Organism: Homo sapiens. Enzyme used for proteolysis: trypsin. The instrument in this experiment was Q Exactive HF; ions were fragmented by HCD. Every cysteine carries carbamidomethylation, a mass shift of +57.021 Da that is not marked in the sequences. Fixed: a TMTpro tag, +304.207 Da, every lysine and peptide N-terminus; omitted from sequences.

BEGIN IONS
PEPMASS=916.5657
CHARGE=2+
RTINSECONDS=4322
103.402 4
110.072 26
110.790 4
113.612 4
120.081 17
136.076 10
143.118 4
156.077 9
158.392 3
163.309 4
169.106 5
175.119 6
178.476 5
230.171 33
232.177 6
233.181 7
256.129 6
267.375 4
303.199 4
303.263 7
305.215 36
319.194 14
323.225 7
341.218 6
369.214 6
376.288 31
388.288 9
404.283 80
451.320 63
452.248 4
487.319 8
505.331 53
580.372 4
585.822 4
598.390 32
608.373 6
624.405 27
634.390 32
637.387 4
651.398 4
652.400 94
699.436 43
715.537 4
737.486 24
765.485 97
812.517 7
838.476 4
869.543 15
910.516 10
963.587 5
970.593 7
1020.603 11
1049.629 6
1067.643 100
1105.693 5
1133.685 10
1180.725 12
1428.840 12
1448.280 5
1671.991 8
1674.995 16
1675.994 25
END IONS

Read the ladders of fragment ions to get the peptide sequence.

Precursor (2+) at m/z 916.5657: neutral mass 1831.117 Da.

For the y series, read from the C-terminus and start from water plus a proton (19.018):
y1 451.320: +432.302 = K(+304.21)
y2 598.390: +147.070 = F
y3 699.436: +101.046 = T
y4 812.517: +113.081 = L/I
y5 869.543: +57.026 = G
y6 970.593: +101.050 = T
y7 1067.643: +97.050 = P
y8 1180.725: +113.082 = L/I
y10 1428.840: +248.115 = tentatively F + T, order unknown
Subtract the last y ion from the whole peptide (MH+): 403.28 = V with the terminal +304.21

b series from the N-terminal end, starting value H+ (1.007):
b1 404.283: +403.276 = V with the terminal +304.21
b2 505.331: +101.048 = T
b3 652.400: +147.069 = F
b4 765.485: +113.085 = L/I
b6 963.587: +198.102 = tentatively P + T, order unknown
b7 1020.603: +57.016 = G
b8 1133.685: +113.082 = L/I
MH+ - H2O - last b ion: 680.43 = an unread stretch

For the matched peptide, VTFLPTGITFK, the calculated mass is 1831.110 Da. Telling L from I takes more than these masses.

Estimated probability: 0.99
Fragment assignments: 1067.643 -> y7, 765.485 -> b4, 652.400 -> b3, 404.283 -> b1, 451.320 -> y1, 505.331 -> b2, 699.436 -> y3, 305.215 -> cleaved tag, 598.390 -> y2, 634.390 -> b3-H2O, 376.288 -> a1, 624.405 -> a3, 737.486 -> a4, 120.081 -> immonium F, 869.543 -> y5, 1428.840 -> y10, 1180.725 -> y8, 1020.603 -> b7, 1133.685 -> b8, 487.319 -> b2-H2O, 812.517 -> y4, 970.593 -> y6, 256.129 -> int PTG, 369.214 -> int LPTG, 1049.629 -> y7-H2O, 963.587 -> b6, 1105.693 -> a8